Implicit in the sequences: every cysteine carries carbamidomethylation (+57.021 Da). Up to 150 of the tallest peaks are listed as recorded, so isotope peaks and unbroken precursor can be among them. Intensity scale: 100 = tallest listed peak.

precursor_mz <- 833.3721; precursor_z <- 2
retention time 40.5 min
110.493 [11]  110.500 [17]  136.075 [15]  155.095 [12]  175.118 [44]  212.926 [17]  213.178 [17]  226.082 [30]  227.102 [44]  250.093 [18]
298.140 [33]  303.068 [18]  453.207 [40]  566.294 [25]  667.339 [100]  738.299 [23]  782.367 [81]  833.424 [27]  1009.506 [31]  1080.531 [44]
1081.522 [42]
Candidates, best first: {"ENDPEANIDTIYDR picked at isotope +1": "90%"}
Mods: none; Monoisotopic mass: 1663.7326 Da; Backbone bonds with an ion: 7 of 13; Protein match: Zinc finger protein 638 (ZNF638, Q14966); Protein positions: 996-1009
Peak labels:
175.118 → y1+
453.207 → y3+
566.294 → y4+
667.339 → y5+
782.367 → y6+
1009.506 → y8+
1080.531 → y9+
226.082 → b2-H2O+
227.102 → int(PE)
298.140 → int(PEA)
136.075 → Y immonium

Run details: Species sampled: Homo sapiens. Enzyme: trypsin. Fragmented by HCD.